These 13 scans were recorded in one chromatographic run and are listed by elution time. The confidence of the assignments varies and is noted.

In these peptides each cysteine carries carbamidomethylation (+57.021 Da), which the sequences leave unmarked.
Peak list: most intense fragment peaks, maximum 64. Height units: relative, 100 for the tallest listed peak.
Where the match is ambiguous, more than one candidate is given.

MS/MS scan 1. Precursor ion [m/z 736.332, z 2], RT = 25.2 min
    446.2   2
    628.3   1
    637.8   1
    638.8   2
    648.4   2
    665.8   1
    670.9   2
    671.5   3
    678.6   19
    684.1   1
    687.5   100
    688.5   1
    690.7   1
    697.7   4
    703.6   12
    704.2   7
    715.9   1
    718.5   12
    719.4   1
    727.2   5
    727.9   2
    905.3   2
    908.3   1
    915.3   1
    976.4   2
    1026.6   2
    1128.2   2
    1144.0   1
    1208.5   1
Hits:
  RTAS(+79.97)AGTVSDAEAR	50%
  RT(+79.97)ASAGTVSDAEAR	30%
The fragments leave the site open.
Peak labels, assuming the first:
446.2,y4
687.5,precursor-H3PO4++
727.2,precursor-H2O++
1026.6,b10

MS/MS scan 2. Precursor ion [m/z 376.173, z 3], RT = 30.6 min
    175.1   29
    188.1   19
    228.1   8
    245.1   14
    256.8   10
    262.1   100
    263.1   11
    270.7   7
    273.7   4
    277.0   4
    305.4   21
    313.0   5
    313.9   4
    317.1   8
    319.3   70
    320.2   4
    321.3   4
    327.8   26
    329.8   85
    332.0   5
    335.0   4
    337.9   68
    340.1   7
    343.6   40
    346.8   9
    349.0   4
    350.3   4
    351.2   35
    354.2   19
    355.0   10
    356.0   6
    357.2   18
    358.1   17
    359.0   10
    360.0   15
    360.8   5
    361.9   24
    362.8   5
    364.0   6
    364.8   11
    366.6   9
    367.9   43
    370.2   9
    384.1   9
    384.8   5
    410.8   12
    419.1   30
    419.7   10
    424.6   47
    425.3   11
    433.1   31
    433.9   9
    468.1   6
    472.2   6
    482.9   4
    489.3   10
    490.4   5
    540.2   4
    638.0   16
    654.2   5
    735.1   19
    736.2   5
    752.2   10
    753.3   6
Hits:
  YHS(+79.97)LGNISR	99%
Modifications: phosphorylation on S3 | Elemental formula: C45H72N15O17P | Intensity explained: 48% | Backbone bonds with an ion: 6 of 8
Peak labels:
175.1,y1
188.1,y3++
245.1,y4++ or y2-NH3
262.1,y2
270.7,b5-H3PO4++
273.7,y5++
319.3,b5++
327.8,b6-H3PO4++
329.8,y6++
343.6,precursor-H3PO4+++
357.2,y3-H2O
364.8,y7-H3PO4++
384.1,b7-H3PO4++
433.1,b7++
468.1,b3
489.3,y4
540.2,b5-H3PO4
638.0,b5
654.2,b6-H3PO4
752.2,b6
753.3,b6 M+1

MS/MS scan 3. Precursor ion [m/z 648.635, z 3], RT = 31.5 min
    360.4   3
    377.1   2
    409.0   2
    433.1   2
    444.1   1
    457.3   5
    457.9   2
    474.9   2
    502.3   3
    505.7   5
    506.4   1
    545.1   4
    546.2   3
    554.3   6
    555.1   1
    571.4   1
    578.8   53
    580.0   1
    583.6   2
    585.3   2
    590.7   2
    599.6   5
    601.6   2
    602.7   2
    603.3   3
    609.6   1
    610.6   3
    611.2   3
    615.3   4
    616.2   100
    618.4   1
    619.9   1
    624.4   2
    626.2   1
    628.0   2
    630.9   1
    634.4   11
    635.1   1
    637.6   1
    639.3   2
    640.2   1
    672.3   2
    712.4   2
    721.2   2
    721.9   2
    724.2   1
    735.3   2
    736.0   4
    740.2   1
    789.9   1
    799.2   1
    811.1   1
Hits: not identified

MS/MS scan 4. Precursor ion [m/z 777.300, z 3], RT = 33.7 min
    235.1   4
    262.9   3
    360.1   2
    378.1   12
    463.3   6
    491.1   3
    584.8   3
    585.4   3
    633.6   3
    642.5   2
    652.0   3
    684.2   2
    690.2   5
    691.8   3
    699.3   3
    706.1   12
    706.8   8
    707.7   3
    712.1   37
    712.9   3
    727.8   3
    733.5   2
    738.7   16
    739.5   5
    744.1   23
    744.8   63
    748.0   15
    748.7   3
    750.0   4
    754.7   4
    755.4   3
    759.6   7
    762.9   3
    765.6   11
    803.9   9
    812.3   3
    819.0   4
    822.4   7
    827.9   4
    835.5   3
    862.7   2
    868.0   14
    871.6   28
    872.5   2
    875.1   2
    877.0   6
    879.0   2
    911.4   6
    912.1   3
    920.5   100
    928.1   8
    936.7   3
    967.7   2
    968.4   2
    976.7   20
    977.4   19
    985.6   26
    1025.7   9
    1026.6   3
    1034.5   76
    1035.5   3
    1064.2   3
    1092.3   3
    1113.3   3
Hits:
  DFDISEQNDS(+79.97)S(+79.97)DEEKQRK	99%
Modifications: phosphorylation on S10 and phosphorylation on S11 | Elemental formula: C87H138N26O45P2 | Intensity explained: 61% | Backbone bonds with an ion: 6 of 17
Peak labels:
235.1,a2
360.1,b3-H2O
378.1,b3
491.1,b4
642.5,y10-H3PO4++
699.3,y11-H3PO4++
744.8,precursor-H3PO4+++
748.0,y11++ or b12-H2O++
812.3,y12++
827.9,y13-H3PO4++
835.5,b7
868.0,y13-H2O++
871.6,y14-H3PO4++
877.0,y13++
920.5,y14++
928.1,y15-H3PO4++
976.7,y15++
985.6,y16-H3PO4++
1025.7,y16-H2O++ or y16-NH3++
1034.5,y16++

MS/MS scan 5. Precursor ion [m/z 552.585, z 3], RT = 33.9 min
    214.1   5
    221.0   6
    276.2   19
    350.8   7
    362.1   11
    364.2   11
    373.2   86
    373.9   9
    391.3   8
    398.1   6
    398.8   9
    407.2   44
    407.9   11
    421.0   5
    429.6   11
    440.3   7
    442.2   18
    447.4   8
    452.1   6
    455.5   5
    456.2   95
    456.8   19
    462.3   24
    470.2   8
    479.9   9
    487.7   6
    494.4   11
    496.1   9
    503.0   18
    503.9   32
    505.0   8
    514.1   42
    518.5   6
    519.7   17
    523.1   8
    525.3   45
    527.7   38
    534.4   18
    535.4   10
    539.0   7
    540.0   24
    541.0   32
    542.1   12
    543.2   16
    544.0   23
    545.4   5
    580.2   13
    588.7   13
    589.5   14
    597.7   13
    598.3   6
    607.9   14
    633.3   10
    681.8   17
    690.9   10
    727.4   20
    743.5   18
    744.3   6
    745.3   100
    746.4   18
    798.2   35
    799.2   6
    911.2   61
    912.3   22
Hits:
  RS(+79.97)ESSGNLPSVADTR	80%
  RSES(+79.97)SGNLPSVADTR	10%
  RSESS(+79.97)GNLPSVADTR	10%
The fragments leave the site open.
Peak labels, assuming the first:
276.2,y2
350.8,b7-H3PO4++
373.2,y7++
391.3,y3 or b7-NH3++
407.2,b8-H3PO4++
429.6,y8++
442.2,b4-H3PO4
447.4,b8-H2O++
455.5,b9-H3PO4++
456.2,b8++
462.3,y4
523.1,b4-NH3
540.0,b4 or b10-NH3++
543.2,y5-H2O
597.7,b11++
633.3,b12++
681.8,b13-H2O++
690.9,b13++
745.3,y7
746.4,y7 M+1
798.2,b7
799.2,b7 M+1
911.2,b8
912.3,b8 M+1

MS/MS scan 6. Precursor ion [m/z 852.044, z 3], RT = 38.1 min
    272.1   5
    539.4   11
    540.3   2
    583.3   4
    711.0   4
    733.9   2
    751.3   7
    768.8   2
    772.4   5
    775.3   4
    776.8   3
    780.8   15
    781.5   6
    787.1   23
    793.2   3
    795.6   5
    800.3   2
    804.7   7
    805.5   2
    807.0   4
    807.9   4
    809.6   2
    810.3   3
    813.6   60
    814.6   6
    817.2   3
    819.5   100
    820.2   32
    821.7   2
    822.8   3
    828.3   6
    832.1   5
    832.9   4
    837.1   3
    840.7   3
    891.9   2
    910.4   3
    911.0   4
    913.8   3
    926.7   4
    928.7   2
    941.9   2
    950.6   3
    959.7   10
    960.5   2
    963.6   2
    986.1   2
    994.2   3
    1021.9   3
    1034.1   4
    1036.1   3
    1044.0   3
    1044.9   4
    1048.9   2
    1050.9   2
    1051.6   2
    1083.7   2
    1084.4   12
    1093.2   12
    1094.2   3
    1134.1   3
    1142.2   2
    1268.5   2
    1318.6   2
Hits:
  RIVTS(+79.97)PDGLDTYSSGDKVGSS(+79.97)PR	80%
  RIVTS(+79.97)PDGLDTYSSGDKVGS(+79.97)SPR	10%
The fragments leave the site open.
Peak labels, assuming the first:
272.1,y2
539.4,b5-H3PO4
540.3,b5-H3PO4 M+1
583.3,y5
711.0,y13++
751.3,b7-H3PO4
787.1,b14++
810.3,y7
819.5,precursor-H3PO4+++
959.7,y18++
1084.4,y20-H2O++
1093.2,b21-H3PO4++

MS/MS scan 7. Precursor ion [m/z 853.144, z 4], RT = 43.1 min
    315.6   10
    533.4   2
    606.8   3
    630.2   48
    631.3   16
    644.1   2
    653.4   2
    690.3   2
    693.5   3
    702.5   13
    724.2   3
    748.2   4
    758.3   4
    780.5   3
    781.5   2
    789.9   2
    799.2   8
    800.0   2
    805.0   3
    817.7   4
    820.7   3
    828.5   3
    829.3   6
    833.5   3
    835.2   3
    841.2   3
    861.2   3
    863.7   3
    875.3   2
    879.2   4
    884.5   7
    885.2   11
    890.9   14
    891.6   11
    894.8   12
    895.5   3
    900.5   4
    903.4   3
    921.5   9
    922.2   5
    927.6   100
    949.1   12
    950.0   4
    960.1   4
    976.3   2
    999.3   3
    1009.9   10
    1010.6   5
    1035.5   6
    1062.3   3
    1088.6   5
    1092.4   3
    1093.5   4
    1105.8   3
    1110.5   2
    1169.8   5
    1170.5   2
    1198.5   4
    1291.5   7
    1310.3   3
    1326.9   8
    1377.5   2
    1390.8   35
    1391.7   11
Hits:
  RLSLT(+79.97)PDPEKGEPPALDPESQGGEAQPPECK	65%
  RLS(+79.97)LTPDPEKGEPPALDPESQGGEAQPPECK	35%
The fragments leave the site open.
Peak labels, assuming the first:
315.6,y5++
630.2,y5
631.3,y5 M+1
653.4,b12-H3PO4++
748.2,b6
758.3,y6
799.2,b22+++ or b14++
829.3,y7
891.6,b16++
894.8,b26-H3PO4+++
921.5,b26-H2O+++
927.6,b26+++
949.1,b17++
1390.8,b26++

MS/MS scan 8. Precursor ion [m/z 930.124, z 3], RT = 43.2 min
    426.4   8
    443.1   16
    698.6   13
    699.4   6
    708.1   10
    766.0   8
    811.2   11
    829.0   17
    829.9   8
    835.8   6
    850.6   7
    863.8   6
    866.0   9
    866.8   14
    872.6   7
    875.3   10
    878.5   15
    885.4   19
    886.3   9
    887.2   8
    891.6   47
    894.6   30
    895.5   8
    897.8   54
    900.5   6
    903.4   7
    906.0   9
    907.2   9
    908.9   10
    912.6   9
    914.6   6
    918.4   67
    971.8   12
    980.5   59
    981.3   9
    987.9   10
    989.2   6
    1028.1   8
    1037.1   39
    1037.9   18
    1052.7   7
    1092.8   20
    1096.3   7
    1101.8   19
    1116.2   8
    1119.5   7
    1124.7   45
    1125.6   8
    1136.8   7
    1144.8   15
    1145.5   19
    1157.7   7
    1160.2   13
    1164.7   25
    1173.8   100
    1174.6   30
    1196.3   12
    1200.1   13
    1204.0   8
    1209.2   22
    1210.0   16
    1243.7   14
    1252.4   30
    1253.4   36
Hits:
  VGQSAGSELGDGSLSEVGNAALKHT(+79.97)PVK	80%
  VGQSAGSELGDGSLS(+79.97)EVGNAALKHTPVK	15%
The fragments leave the site open.
Peak labels, assuming the first:
443.1,b5
766.0,y14++
811.2,b9-H2O
863.8,b19-H2O++
866.0,y16++
885.4,y7-NH3 or y17-H2O++
894.6,y17++
897.8,precursor-H3PO4+++
980.5,y19++
987.9,y20-H3PO4++
1028.1,y20-H2O++
1037.1,y20++
1052.7,y21-H3PO4++
1096.3,y22-H3PO4++
1101.8,y21++
1144.8,y22++
1145.5,b13
1160.2,y24-H3PO4++
1173.8,y23++
1209.2,y24++
1252.4,y25++

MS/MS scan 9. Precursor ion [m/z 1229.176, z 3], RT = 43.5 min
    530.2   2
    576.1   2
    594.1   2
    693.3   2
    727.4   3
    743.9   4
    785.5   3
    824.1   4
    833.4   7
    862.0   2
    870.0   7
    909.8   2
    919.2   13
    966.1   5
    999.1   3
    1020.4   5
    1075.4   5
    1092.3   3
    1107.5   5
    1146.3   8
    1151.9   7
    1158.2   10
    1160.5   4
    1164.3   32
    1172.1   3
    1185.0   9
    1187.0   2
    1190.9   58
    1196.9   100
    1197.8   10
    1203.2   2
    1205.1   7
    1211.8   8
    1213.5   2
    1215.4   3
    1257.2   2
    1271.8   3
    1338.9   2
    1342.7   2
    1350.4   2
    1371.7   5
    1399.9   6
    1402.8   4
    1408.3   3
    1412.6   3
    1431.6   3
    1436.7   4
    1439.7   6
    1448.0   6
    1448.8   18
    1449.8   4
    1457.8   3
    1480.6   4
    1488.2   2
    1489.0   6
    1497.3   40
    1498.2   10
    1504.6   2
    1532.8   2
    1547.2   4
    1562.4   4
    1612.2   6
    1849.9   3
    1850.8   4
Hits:
  YSDVEVPASVTGHSFASDGDSGTCS(+79.97)PLRHS(+79.97)FQK	70%
  YSDVEVPASVTGHSFASDGDSGT(+79.97)CSPLRHS(+79.97)FQK	5%
  YSDVEVPASVTGHSFASDGDSGT(+79.97)CS(+79.97)PLRHSFQK	5%
The fragments leave the site open.
Peak labels, assuming the first:
594.1,b5
693.3,b6
870.0,y15-H3PO4++
919.2,y15++
1196.9,precursor-H3PO4+++
1342.7,b13
1399.9,y26-H3PO4++
1402.8,b27++
1431.6,b28-H3PO4++
1448.8,y26++
1480.6,b28++
1497.3,y27++
1562.4,y29-H3PO4++
1849.9,b18
1850.8,b18 M+1

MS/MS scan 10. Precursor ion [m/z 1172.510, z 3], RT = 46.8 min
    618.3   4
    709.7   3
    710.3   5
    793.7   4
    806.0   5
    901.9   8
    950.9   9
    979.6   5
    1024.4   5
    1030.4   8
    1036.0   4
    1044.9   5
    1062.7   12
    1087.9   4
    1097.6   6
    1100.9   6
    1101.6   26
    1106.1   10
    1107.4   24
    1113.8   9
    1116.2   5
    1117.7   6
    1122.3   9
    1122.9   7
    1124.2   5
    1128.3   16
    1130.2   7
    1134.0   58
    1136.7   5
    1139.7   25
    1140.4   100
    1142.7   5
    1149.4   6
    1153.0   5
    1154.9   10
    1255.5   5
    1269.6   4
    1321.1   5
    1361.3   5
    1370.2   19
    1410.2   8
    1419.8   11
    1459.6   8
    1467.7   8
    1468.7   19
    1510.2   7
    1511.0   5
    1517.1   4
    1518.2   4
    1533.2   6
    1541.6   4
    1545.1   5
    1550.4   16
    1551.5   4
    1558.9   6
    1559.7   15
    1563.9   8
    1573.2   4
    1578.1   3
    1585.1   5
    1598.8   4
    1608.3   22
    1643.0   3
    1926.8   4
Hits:
  SQDSYPVSPRPFSS(+79.97)PSMS(+79.97)PSHGMSIHSLAPGK	30%
  SQDSYPVS(+79.97)PRPFSSPSMS(+79.97)PSHGMSIHSLAPGK	10%
  SQDSYPVSPRPFS(+79.97)SPSMS(+79.97)PSHGMSIHSLAPGK	5%
  SQDSYPVSPRPFSS(+79.97)PSMSPS(+79.97)HGMSIHSLAPGK	5%
The fragments leave the site open.
Peak labels, assuming the first:
901.9,y18-H3PO4++
950.9,y18++
1062.7,y29+++
1097.6,y11
1117.7,b10
1321.1,y25-H3PO4++
1370.2,y25++
1419.8,y26++
1559.7,b29-H3PO4++
1563.9,b28-H2O++
1608.3,b29++

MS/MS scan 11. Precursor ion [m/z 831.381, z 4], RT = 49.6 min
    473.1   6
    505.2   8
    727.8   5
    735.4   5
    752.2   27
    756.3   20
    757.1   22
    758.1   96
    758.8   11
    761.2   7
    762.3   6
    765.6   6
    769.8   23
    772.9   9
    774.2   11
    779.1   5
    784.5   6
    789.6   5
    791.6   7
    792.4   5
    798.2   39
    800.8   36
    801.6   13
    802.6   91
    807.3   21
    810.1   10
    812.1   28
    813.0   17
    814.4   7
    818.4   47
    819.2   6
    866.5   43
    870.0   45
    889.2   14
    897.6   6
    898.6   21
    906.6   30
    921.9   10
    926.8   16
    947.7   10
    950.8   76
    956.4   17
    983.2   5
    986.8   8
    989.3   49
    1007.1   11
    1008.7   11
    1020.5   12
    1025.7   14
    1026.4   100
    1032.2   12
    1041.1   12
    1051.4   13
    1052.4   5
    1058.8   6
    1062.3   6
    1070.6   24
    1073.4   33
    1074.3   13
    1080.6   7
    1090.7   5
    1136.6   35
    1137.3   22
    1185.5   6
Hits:
  NDQDSS(+79.97)PVKPCYLNILENEQQLNSATHK	70%
  NDQDS(+79.97)SPVKPCYLNILENEQQLNSATHK	30%
The fragments leave the site open.
Peak labels, assuming the first:
473.1,b4
756.3,y13++
758.1,y19+++
800.8,b14-H3PO4++ or y20+++
866.5,y22+++
870.0,y15++
898.6,y8
906.6,b15++
921.9,y23+++
926.8,y16++
950.8,y24+++
989.3,y25+++
1026.4,y9
1032.2,y26+++
1051.4,b9
1052.4,b9 M+1
1136.6,y19++

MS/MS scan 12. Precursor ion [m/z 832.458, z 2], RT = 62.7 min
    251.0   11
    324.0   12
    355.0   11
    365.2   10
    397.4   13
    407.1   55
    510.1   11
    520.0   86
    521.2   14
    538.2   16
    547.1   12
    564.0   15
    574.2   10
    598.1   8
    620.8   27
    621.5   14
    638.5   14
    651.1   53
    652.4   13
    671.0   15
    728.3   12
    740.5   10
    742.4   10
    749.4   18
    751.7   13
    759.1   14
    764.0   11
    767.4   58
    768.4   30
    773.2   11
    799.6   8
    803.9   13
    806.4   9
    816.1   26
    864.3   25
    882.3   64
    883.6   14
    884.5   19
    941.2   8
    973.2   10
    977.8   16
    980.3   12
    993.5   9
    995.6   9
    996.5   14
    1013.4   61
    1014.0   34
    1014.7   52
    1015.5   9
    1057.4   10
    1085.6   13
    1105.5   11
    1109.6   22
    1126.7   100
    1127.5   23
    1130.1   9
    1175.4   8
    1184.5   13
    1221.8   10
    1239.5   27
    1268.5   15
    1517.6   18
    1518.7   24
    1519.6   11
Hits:
  (-17.03)-QVITLLMDEQLLHK	99%
Modifications: cyclisation to pyroglutamate on the N-terminus | Elemental formula: C75H126N18O22S | Intensity explained: 52% | Backbone bonds with an ion: 8 of 13
Peak labels:
324.0,b3
407.1,b4-H2O
510.1,y4
520.0,b5-H2O
538.2,b5
564.0,y9++
651.1,b6
671.0,y11++
749.4,y6-H2O
767.4,y6
768.4,y6 M+1
864.3,y7-H2O
882.3,y7
1013.4,y8
1126.7,y9
1127.5,y9 M+1
1239.5,y10
1517.6,b13

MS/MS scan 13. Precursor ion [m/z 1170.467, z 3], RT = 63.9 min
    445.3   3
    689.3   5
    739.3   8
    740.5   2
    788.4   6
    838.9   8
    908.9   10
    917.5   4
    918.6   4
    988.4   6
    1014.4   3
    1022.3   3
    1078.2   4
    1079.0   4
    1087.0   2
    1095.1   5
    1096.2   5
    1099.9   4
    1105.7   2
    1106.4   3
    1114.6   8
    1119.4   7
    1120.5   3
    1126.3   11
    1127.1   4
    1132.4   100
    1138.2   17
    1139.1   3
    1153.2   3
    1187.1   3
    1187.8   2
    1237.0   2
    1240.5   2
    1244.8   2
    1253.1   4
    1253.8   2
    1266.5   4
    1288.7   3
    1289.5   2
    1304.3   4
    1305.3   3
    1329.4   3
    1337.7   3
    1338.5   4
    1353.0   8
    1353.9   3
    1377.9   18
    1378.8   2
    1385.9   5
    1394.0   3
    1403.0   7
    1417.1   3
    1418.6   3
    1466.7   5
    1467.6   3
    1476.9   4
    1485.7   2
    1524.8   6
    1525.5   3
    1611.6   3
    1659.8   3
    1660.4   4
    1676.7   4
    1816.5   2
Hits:
  QQFHSKPADS(+79.97)DS(+79.97)DDDPLEAFMAEVEDQAAR	70%
  QQFHS(+79.97)KPADSDS(+79.97)DDDPLEAFMAEVEDQAAR	15%
  QQFHS(+79.97)KPADS(+79.97)DSDDDPLEAFMAEVEDQAAR	5%
The fragments leave the site open.
Peak labels, assuming the first:
445.3,y4
689.3,y6
739.3,b6-NH3
740.5,b6-NH3 M+1
788.4,y7
838.9,y15++
988.4,y9
1087.0,b18++
1119.4,y10
1120.5,y10 M+1
1138.2,precursor-H3PO4+++
1266.5,y11
1337.7,y12
1377.9,y24++
1676.7,y15

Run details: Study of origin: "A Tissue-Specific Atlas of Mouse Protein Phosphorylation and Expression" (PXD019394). Biological source: Mus musculus. Conditions of this sample: run type: fraction series; material: testis; extract: phosphopeptides, SCX-IMAC enrichment; fraction: 10. Proteolysis: trypsin. The instrument in this experiment was LTQ Orbitrap; ions were fragmented by CID. The fragment scans are low resolution (about ±0.5 m/z).